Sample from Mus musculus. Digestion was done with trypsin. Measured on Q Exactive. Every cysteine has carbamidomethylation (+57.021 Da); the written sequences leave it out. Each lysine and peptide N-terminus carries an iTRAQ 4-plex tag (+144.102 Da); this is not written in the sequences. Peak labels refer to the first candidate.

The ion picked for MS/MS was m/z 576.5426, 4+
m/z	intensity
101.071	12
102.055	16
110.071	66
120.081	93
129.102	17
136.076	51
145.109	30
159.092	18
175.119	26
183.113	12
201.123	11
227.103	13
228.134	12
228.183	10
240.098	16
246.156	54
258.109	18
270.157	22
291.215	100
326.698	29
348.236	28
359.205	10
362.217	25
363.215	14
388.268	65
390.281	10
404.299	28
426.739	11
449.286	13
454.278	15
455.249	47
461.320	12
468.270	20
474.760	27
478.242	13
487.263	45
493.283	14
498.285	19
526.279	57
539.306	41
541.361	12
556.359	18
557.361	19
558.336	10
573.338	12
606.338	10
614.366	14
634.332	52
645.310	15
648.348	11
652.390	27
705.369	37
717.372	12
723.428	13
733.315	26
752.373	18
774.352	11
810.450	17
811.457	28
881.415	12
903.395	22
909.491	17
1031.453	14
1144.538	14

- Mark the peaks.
  175.12 y1, 246.16 y2, 645.31 y5, 774.35 y6, 903.40 y7, 1031.45 y8, 1144.54 y9, 359.21 b2, 487.26 b3, 634.33 b4, 705.37 b5, 606.34 a4, 101.07 imm Q, 102.06 imm E, 110.07 imm H, 120.08 imm F, 145.11 cleaved tag

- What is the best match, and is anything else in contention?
  DVQFAVQQVLQEEHFDAR (very strong, 99%)

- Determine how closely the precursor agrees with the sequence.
  Using the theoretical m/z of 576.5439, one obtains an error of -2.2 ppm.

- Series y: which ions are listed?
  y1, y2, y5, y6, y7, y8 and y9.

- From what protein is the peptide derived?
  Acylamino-acid-releasing enzyme (Apeh, Q8R146), residues 562 to 579.

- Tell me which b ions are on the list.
  b2, b3, b4 and b5.